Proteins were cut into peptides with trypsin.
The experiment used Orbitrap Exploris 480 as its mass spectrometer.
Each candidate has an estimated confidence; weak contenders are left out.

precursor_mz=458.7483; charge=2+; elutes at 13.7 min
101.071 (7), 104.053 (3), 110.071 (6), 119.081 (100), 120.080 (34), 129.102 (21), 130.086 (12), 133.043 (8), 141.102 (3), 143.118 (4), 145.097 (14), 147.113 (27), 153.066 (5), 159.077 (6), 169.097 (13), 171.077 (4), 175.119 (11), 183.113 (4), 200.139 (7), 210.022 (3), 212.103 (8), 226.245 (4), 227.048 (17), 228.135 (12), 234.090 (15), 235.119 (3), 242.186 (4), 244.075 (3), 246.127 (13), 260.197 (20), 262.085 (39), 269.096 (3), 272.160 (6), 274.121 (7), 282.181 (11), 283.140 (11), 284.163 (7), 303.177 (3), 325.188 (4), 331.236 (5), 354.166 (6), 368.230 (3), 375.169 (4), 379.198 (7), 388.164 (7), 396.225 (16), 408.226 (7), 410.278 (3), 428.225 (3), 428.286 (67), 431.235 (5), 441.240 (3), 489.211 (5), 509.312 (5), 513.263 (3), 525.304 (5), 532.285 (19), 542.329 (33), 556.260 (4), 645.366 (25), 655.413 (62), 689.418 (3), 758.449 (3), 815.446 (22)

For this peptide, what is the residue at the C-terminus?
Lysine, symbol K.

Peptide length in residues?
Length: 8 residues.

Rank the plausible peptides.
TC(cam)LNPALK
Confidence in the match: near certain, 99%

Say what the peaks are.
129.102 y1-H2O, 130.086 y1-NH3, 133.043 immonium C(cam), 141.102 int. PA-CO, 147.113 y1, 169.097 int. PA, 200.139 int. LN-CO, 212.103 int. NP, 228.135 int. LN, 234.090 a2, 242.186 y2-H2O, 244.075 b2-H2O, 246.127 int. C(cam)L-CO, 260.197 y2, 262.085 b2, 274.121 int. C(cam)L, 282.181 int. PAL, 283.140 int. NPA, 325.188 int. LNP, 331.236 y3, 375.169 b3, 388.164 int. C(cam)LN, 396.225 int. LNPA, 408.226 y7 2+, 410.278 y4-H2O, 428.286 y4, 489.211 b4, 525.304 y5-NH3, 542.329 y5, 655.413 y6, 815.446 y7

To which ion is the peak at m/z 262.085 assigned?
m/z: 262.085 | Ion: b2 | Description: the first 2 residues (TC), charge 1+

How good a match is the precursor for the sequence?
Calculation gives m/z 458.7497, hence an error of -3.0 ppm.

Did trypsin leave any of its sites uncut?
No missed sites.

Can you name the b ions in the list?
b2, b3 and b4.